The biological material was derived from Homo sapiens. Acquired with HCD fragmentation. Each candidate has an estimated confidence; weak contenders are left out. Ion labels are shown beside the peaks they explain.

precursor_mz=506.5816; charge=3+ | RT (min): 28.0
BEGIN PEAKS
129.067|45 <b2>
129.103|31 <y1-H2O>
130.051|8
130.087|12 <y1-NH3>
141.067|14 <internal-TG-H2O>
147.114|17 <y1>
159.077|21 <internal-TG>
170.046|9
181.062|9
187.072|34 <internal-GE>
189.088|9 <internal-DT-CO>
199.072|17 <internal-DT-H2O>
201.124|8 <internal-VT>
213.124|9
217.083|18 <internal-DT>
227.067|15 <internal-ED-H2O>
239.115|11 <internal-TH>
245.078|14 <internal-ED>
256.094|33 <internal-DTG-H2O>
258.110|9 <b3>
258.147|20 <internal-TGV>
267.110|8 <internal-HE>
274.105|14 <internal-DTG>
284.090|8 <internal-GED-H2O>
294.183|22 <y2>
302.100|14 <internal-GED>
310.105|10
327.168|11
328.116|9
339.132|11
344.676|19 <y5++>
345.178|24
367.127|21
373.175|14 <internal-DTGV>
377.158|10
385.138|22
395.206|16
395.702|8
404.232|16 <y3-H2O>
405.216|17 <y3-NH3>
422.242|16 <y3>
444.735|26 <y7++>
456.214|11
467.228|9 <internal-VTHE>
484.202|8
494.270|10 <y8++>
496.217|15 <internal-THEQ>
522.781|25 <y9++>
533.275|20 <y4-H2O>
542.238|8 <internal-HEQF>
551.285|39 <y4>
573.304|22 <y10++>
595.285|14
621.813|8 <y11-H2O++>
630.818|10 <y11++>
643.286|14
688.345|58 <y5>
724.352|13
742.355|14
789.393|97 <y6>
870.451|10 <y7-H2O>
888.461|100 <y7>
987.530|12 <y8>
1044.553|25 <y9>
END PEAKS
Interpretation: AGEDTGVVTHEQFK
Probability: 0.99
Mods: none | Elemental formula: C65H100N18O24 | Precursor error: +4.7 ppm | Explained intensity: 80% | Protein match: Serine/threonine-protein kinase PAK 6 (PAK6, Q9NQU5) | Taxon: Homo sapiens | Observed mass: 1516.723 Da | Order not shown by the fragments: A1-G2